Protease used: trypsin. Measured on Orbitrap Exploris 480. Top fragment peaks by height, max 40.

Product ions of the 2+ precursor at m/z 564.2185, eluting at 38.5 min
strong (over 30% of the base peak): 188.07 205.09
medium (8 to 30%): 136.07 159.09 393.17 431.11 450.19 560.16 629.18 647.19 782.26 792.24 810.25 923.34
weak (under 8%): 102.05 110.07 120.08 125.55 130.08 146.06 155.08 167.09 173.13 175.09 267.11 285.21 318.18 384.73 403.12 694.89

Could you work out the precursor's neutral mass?
It is 1126.422 Da, since (m/z − 1.00728) × 2 gives that value.

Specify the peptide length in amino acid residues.
Residues: 9.

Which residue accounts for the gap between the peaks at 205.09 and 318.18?
The spacing comes out at 113.09. That corresponds to leucine or isoleucine (L/I), residue mass 113.08.

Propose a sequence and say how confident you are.
C(mmts)SGHESYLW
Match confidence: very high, 99%

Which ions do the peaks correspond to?
imm E: 102.05
imm H: 110.07
imm Y: 136.07
imm W: 159.09
y1: 205.09
int. HE: 267.11
y2: 318.18
a4: 403.12
b4: 431.11
b5: 560.16
b6-H2O: 629.18
b6: 647.19
a7: 782.26
b7-H2O: 792.24
b7: 810.25
b8: 923.34

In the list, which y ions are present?
y1 and y2.

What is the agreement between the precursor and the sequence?
The m/z should be 564.2179 in theory, so the error is +1.1 ppm.

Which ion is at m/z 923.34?
m/z 923.34 is due to b8, that is, the first 8 residues (CSGHESYL), charge 1+.